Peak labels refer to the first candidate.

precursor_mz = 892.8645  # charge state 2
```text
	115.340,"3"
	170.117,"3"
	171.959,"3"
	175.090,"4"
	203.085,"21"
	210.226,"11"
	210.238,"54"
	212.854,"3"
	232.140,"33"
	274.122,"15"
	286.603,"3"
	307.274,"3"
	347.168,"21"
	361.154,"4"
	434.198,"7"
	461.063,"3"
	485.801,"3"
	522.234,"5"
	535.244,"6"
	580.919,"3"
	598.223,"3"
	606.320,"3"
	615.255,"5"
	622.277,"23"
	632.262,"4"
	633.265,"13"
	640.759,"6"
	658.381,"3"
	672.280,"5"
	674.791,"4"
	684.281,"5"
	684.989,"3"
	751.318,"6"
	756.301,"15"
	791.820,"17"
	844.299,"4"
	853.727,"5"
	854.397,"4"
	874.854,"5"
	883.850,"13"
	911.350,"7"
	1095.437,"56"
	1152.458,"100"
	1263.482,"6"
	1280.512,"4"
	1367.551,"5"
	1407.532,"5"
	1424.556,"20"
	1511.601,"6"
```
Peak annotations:
y2: 232.140
y3: 347.168
y4: 434.198
y5: 535.244
y6: 622.277
y7: 751.318
y8: 911.350
y10: 1095.437
y11: 1152.458
y12: 1280.512
y12++: 640.759
y13: 1367.551
y13++: 684.281
y14: 1424.556
y15: 1511.601
y15++: 756.301
y16++: 791.820
b2: 203.085
b3: 274.122
b4: 361.154
b7: 633.265
y12-NH3: 1263.482
y14-NH3: 1407.532
b7-H2O: 615.255
b8-H2O: 672.280
a2: 175.090
precursor-H2O++: 883.850
Candidates, best first:
1. MAASGSQGPSC(+57.02)ESTSN(+0.98)GR, 0.99
Mods: carbamidomethylation on C11 and deamidation on N16; Formula: C66H109N23O31S2; Error: +2.4 ppm; Cleavages seen: 14 of 17; Source protein: Helicase ARIP4 (RAD54L2, Q9Y4B4); Location: 1133-1150; Organism: Homo sapiens; Order not fixed by the main ion series: M1-A2, P9-S10, G17-R18

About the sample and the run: Source species: Homo sapiens. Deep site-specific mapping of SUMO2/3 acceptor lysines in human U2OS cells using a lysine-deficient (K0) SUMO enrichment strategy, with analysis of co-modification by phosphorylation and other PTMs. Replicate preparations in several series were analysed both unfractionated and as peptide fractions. The sample: strain: U2OS; material: cells; method: Q Exactive HF; fraction: F1. Digestion of the proteins employed trypsin. Note that fragmentation was by HCD.